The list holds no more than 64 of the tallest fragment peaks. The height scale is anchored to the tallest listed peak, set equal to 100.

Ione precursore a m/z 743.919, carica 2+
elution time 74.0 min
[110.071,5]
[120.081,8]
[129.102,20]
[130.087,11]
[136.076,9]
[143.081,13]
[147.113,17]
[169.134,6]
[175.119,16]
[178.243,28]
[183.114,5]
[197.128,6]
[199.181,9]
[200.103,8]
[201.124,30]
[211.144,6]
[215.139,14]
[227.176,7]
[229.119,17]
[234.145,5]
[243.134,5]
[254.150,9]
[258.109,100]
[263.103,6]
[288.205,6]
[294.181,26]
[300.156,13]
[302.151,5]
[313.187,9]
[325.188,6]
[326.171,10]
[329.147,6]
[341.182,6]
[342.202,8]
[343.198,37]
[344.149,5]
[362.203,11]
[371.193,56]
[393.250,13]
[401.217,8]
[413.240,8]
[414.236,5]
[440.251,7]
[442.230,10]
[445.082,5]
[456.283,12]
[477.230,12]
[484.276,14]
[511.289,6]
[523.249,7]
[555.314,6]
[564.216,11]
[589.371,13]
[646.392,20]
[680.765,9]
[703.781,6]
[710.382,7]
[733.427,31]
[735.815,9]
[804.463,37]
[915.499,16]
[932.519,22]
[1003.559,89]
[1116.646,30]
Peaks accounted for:
- 147.113: y1
- 294.181: y2
- 393.250: y3
- 589.371: y5
- 646.392: y6
- 733.427: y7
- 804.463: y8
- 932.519: y9
- 1003.559: y10
- 1116.646: y11
- 143.081: b2
- 258.109: b3
- 371.193: b4
- 484.276: b5
- 555.314: b6
- 129.102: y1-H2O
- 130.087: y1-NH3
- 915.499: y9-NH3
- 343.198: a4
- 456.283: a5
- 169.134: internal-PV-CO
- 197.128: internal-PV
- 199.181: internal-LI-CO
- 200.103: internal-AQ
- 201.124: internal-DL-CO
- 227.176: internal-LI
- 229.119: internal-DL
- 254.150: internal-GPV
- 300.156: internal-ADL
- 313.187: internal-IAQ
- 341.182: internal-SGPV
- 342.202: internal-DLI
- 413.240: internal-ADLI
- 120.081: imm. F
Candidate: AADLIAQASGPVVFK
Confidence: 0.99
Chemical formula: C68H111N17O20
Calculated monoisotopic mass: 1485.8191 Da
Intensity explained: 74%
Cleavages seen: 12 of 14
Order not shown by the fragments: P11-V12

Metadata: The sample was prepared from Moorella thermoacetica ATCC 39073. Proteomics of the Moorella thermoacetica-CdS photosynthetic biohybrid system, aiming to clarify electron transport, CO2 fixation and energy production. Conditions of this sample: strain: ATCC 39073. Digested with trypsin. Data were collected with HCD fragmentation on Orbitrap Fusion Lumos.